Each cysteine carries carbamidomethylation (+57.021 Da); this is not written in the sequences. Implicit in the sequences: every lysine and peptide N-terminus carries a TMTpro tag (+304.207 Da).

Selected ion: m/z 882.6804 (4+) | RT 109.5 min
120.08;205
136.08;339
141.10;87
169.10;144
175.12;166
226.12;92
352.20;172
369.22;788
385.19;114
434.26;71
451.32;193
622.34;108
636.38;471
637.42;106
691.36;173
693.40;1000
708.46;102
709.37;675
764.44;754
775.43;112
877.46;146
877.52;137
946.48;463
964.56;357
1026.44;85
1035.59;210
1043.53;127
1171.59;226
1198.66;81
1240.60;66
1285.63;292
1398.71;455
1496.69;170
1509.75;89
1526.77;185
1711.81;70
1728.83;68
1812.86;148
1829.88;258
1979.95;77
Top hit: ETSSPAS[+79.9663]PQNLQSDTPAFSYASLAGPAVPPR
Confidence: near certain
Modifications: phosphorylation on S7; Chemical formula: C145[13C]7H237N38[15N]2O54P; Monoisotopic mass: 3526.6942 Da; Intensity explained: 89%; Bonds covered: 14 of 30; Measured neutral mass: 3526.692 Da
Peak assignments:
120.08;205 immonium F
136.08;339 immonium Y
141.10;87 internal PA-CO
169.10;144 internal PA
175.12;166 y1
226.12;92 internal PQ
352.20;172 y3-NH3
369.22;788 y3
385.19;114 ?
434.26;71 b1
451.32;193 ?
622.34;108 b3
636.38;471 y6
637.42;106 ?
691.36;173 b4-H2O
693.40;1000 y7
708.46;102 ?
709.37;675 b4
764.44;754 y8
775.43;112 ?
877.46;146 b6
877.52;137 y9
946.48;463 b7-H3PO4
964.56;357 y10
1026.44;85 b7-H2O
1035.59;210 y11
1043.53;127 b8-H3PO4
1171.59;226 b9-H3PO4
1198.66;81 y12
1240.60;66 ?
1285.63;292 b10-H3PO4
1398.71;455 b11-H3PO4
1496.69;170 b11
1509.75;89 ?
1526.77;185 b12-H3PO4
1711.81;70 ?
1728.83;68 b14-H3PO4
1812.86;148 ?
1829.88;258 b15-H3PO4
1979.95;77 ?

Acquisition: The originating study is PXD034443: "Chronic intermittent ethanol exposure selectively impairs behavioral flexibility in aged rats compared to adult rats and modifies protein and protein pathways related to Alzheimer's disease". Source species: Rattus norvegicus. Cleavage enzyme: trypsin. Recorded on Q Exactive HF.